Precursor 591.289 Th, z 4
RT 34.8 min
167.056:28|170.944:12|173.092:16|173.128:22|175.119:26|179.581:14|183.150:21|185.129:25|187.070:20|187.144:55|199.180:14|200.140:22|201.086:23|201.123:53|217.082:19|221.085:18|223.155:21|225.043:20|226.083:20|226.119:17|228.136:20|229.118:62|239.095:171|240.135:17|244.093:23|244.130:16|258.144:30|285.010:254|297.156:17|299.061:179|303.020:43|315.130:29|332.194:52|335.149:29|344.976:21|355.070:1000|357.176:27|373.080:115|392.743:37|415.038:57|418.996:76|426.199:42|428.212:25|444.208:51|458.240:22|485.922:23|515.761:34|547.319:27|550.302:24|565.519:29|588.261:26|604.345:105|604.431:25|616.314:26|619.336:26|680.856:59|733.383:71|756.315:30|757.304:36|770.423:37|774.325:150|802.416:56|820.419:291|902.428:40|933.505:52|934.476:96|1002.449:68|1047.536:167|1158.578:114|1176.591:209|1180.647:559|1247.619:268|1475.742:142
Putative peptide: ADKESENLDLAENLSEGSKGQK (very strong)
Mods: none | Elemental formula: C96H160N28O41 | Calculated monoisotopic mass: 2361.1296 Da | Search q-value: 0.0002 | Protein match: Uncharacterized protein (CAALFM_C501000CA, Q5A1M5)
Annotated peaks:
332.194  y3+
547.319  y5+
604.345  y6+
733.383  y7+
820.419  y8+
933.505  y9+
1047.536  y10+
1176.591  y11+
1247.619  y12+
680.856  y13++
1475.742  y14+
187.070  b2+
444.208  b4+
774.325  b7+
1002.449  b9+
258.144  y2-NH3+
802.416  y8-H2O+
458.240  y9-H2O++
515.761  y10-NH3++
1158.578  y11-H2O+
297.156  b3-H2O+
426.199  b4-H2O+
756.315  b7-H2O+
757.304  b7-NH3+
315.130  internal AEN
357.176  internal ENL
428.212  internal LAEN

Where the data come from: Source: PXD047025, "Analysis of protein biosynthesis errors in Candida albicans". Species sampled: Candida albicans. Recorded for this sample: strain: T0; genotype: wild type; material: cells; medium: YPD; time: exponential phase (OD 1.0-1.5). Protease used: trypsin. Spectrometer: Q Exactive.